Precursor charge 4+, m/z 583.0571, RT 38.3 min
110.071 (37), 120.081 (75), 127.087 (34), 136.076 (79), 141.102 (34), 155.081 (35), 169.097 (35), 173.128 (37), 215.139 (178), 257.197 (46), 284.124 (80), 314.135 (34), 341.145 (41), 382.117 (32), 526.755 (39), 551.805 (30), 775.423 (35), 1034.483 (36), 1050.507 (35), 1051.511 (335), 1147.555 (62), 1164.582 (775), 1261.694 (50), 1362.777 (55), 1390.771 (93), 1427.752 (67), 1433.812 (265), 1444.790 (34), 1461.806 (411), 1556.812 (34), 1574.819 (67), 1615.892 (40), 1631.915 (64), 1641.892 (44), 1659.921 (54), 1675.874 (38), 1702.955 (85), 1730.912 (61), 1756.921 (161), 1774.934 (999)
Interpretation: VTFPVRQPRHTAAPTDPADGPV
Probability: 60%
Other candidates: anything else, probability 40%
Neutral mass: 2328.199 Da
Annotation: 110.071 -> immonium H, 120.081 -> immonium F, 127.087 -> GP-CO internal, 141.102 -> AP-CO internal, 155.081 -> GP internal, 169.097 -> AP internal, 173.128 -> a2, 215.139 -> y2, 284.124 -> DPA internal, 314.135 -> PTD internal, 341.145 -> PADG internal, 1362.777 -> a12, 1390.771 -> b12, 1433.812 -> a13, 1444.790 -> b13-NH3, 1461.806 -> b13, 1631.915 -> a15, 1641.892 -> b15-H2O, 1659.921 -> b15, 1756.921 -> b16-H2O, 1774.934 -> b16

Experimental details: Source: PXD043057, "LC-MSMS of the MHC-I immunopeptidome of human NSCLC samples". Sample source (organism): Homo sapiens. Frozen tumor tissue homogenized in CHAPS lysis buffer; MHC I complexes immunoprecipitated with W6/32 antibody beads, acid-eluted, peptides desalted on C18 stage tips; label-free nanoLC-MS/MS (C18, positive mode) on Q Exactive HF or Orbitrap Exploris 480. The sample: material: lung tumor tissue; clinical group: non-small cell lung carcinoma; extract: MHC class I immunoprecipitation (W6/32), eluted peptides. Proteolytic digestion was not part of the sample preparation.